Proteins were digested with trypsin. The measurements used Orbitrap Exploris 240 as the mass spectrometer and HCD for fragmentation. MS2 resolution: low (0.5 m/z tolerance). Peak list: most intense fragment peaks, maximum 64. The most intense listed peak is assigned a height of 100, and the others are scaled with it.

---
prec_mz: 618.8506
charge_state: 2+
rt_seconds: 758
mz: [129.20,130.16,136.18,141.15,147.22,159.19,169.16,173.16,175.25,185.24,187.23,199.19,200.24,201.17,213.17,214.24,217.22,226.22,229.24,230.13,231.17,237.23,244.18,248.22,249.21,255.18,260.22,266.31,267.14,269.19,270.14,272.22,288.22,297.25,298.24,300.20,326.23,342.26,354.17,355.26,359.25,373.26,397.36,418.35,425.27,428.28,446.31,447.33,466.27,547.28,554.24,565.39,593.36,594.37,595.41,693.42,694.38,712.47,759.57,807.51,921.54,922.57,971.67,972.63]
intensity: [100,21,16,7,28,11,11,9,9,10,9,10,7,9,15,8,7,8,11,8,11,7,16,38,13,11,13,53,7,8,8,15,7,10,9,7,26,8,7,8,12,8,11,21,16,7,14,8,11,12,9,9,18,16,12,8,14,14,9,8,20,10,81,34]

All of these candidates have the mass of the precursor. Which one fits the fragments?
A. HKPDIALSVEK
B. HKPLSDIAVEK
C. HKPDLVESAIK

Candidate C.

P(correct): 99%
Fragment assignments: y1 (147.22); y2 (260.22); y4 (418.35); y5 (547.28); y7 (759.57); y9 (971.67); b2 (266.31); y1-18 (129.20); b2-18 (248.22); y9 M+1 (972.63)